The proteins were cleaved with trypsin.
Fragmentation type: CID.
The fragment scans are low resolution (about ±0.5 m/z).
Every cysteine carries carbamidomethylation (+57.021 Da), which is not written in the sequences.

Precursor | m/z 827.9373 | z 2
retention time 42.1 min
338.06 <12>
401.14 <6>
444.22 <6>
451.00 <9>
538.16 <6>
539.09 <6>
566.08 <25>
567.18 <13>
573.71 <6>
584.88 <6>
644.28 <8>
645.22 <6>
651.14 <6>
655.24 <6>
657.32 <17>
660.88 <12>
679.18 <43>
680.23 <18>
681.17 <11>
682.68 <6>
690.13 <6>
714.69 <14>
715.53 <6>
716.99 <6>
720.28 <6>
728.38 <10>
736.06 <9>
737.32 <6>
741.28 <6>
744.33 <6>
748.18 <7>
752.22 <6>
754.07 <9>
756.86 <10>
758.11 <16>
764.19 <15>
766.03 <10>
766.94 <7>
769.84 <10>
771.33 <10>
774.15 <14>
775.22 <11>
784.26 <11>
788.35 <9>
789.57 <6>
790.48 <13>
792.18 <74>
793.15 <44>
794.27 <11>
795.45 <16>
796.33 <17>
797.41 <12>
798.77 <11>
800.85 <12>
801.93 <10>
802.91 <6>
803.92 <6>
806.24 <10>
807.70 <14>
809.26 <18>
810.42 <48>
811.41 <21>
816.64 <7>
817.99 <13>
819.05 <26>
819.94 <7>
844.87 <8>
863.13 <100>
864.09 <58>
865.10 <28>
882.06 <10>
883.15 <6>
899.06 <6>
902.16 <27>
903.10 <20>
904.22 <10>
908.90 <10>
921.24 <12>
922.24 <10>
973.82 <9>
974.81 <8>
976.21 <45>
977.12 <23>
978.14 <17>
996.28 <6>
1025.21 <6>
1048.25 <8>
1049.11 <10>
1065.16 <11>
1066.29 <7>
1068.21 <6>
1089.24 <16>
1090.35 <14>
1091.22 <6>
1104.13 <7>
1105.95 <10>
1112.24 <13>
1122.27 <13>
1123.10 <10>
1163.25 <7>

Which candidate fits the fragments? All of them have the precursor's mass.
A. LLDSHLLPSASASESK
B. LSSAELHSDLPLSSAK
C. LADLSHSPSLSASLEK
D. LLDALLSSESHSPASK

A (LLDSHLLPSASASESK). Matched b and y fragment ions: 10 for A, 2 for B, 4 for C and 3 for D.

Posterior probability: 0.99
Annotation:
mz,ion
566.08,b5
651.14,a6
657.32,y13++
679.18,b6 or y7
714.69,y14++
748.18,y8-H2O
764.19,a7
766.03,y8
771.33,y15++
774.15,b7-H2O
792.18,b7
793.15,b7 M+1
863.13,y9
864.09,y9 M+1
976.21,y10
977.12,y10 M+1
1089.24,y11